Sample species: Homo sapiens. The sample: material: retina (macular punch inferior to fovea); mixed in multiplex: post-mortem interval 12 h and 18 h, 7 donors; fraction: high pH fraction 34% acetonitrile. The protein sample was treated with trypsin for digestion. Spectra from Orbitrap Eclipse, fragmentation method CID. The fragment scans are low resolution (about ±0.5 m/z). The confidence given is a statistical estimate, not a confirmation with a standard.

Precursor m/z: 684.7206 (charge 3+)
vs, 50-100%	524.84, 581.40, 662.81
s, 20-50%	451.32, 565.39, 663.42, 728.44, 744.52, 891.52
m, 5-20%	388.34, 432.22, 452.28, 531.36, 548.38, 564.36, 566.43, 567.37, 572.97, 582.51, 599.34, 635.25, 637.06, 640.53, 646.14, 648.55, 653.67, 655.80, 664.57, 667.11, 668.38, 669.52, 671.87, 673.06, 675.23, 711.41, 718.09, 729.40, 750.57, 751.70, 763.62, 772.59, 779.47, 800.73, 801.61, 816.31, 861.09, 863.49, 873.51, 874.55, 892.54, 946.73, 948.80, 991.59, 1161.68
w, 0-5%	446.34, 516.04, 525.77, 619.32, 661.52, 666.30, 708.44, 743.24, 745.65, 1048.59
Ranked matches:
1. (+304.21)-C(+57.02)LTALQGLYYNK(+304.21) (0.99)
Formula: C81[13C]14H152N18[15N]4O25S | Theoretical neutral mass: 2051.1371 Da | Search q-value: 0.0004 | Organism: Homo sapiens | Precursor neutral mass: 2051.140 Da | Order not shown by the fragments: C1-A4
Peak assignments:
* 451.32 = y1 +K(+304.21)
* 565.39 = y2 +N
* 728.44 = y3 +Y
* 891.52 = y4 +Y
* 531.36 = y6++ +GL
* 750.57 = b4
* 863.49 = b5 +L
* 991.59 = b6 +Q
* 1048.59 = b7 +G
* 524.84 = b7++
* 1161.68 = b8 +L
* 581.40 = b8++
* 662.81 = b9++ +Y
* 744.52 = b10++ +Y
* 801.61 = b11++ +N
* 548.38 = y2-NH3
* 711.41 = y3-NH3
* 873.51 = y4-H2O
* 874.55 = y4-NH3
* 452.28 = y1 13C
* 566.43 = y2 13C
* 729.40 = y3 13C
* 751.70 = b4 13C
* 892.54 = y4 13C